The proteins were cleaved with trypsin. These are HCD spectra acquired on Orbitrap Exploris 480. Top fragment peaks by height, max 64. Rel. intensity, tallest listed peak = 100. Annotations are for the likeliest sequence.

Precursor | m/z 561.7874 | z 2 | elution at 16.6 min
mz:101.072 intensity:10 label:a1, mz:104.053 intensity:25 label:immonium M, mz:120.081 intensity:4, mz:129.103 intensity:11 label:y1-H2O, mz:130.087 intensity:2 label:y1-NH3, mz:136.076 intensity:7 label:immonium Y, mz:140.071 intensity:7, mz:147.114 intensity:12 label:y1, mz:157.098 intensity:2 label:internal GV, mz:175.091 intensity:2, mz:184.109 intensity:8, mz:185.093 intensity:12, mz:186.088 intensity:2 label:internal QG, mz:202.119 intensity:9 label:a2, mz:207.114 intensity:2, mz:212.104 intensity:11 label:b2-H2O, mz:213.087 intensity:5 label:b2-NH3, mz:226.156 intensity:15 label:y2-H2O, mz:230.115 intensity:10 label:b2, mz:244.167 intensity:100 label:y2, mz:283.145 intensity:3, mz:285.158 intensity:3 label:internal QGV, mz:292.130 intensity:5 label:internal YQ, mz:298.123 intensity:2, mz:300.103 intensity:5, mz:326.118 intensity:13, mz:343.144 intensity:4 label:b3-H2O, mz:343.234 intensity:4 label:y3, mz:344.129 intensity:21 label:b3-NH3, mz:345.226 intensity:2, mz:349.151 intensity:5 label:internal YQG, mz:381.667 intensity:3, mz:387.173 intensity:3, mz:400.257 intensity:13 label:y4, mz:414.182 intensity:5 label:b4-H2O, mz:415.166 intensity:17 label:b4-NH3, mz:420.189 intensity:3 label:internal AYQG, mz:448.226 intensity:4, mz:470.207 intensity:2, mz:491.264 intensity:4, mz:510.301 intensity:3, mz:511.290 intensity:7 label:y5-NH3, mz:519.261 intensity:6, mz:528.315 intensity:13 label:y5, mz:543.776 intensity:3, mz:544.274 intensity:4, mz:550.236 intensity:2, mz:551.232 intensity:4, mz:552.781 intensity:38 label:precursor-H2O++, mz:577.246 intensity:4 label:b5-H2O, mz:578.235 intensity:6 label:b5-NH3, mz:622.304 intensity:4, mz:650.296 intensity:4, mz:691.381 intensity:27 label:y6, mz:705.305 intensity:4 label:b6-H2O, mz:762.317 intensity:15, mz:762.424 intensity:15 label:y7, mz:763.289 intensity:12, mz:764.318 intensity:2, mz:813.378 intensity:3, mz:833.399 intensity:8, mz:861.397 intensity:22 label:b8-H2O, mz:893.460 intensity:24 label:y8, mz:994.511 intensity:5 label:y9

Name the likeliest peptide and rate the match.
QTMAYQGVPK - high, 99%

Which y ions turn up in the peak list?
y1, y2, y3, y4, y5, y6, y7, y8 and y9.

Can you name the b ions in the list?
b2.